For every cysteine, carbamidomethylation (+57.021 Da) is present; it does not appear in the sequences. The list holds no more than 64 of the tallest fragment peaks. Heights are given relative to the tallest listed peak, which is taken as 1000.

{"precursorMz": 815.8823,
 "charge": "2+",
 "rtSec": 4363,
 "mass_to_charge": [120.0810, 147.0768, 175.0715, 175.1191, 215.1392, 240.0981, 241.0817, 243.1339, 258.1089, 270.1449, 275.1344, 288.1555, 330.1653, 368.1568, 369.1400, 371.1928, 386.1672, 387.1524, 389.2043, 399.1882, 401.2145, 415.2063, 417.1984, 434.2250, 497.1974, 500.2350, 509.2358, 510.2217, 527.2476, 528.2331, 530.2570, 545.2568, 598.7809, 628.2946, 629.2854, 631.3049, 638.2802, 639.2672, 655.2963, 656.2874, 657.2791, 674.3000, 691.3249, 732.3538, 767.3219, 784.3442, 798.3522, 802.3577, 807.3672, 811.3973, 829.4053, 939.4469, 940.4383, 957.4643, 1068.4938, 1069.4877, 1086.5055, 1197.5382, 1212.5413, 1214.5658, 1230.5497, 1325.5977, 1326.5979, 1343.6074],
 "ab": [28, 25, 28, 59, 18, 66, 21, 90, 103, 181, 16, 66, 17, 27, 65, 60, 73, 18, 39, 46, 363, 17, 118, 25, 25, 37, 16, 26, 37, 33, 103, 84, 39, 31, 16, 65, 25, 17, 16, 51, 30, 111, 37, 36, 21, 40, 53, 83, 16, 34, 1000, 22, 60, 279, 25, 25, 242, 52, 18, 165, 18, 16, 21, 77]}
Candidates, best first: {"SSLEQEQPTTEPER": 0.99}
Mods: none | Calculated monoisotopic mass: 1629.7482 Da | Error: +1.1 ppm | Backbone bonds with an ion: 11 of 13 | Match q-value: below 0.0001 | Precursor neutral mass: 1629.750 Da
Peak annotations:
- a2+, 147.0768
- b2+, 175.0715
- y1+, 175.1191
- int(LE-CO), 215.1392
- int(EQ-H2O), 240.0981
- int(LE), 243.1339
- int(EQ), 258.1089
- b3-H2O+, 270.1449
- b3+, 288.1555
- int(SLE), 330.1653
- int(QEQ-H2O), 368.1568
- int(EQE-H2O), 369.1400
- int(LEQ), 371.1928
- int(QEQ), 386.1672
- int(EQE), 387.1524
- a4+, 389.2043
- b4-H2O+, 399.1882
- y3+, 401.2145
- y7++, 415.2063
- b4+, 417.1984
- int(LEQE), 500.2350
- b5-H2O+, 527.2476
- b5-NH3+, 528.2331
- y4+, 530.2570
- b5+, 545.2568
- y10-H2O++, 598.7809
- y5+, 631.3049
- int(PTTEPE), 655.2963
- b6-H2O+, 656.2874
- b6-NH3+, 657.2791
- b6+, 674.3000
- y6+, 732.3538
- b7-H2O+, 784.3442
- b7+, 802.3577
- prec-NH3++, 807.3672
- y7-H2O+, 811.3973
- y7+, 829.4053
- y8-H2O+, 939.4469
- y8-NH3+, 940.4383
- y8+, 957.4643
- y9-H2O+, 1068.4938
- y9-NH3+, 1069.4877
- y9+, 1086.5055
- y10-NH3+, 1197.5382
- b11-H2O+, 1212.5413
- y10+, 1214.5658
- b11+, 1230.5497
- y11-H2O+, 1325.5977
- y11-H2O+ isotope, 1326.5979
- y11+, 1343.6074

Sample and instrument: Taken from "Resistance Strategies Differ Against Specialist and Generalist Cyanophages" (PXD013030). Sample details: organism: Synechococcus; treatment: cyanophage infection. The digesting enzyme was trypsin. Measured on Q Exactive (HCD).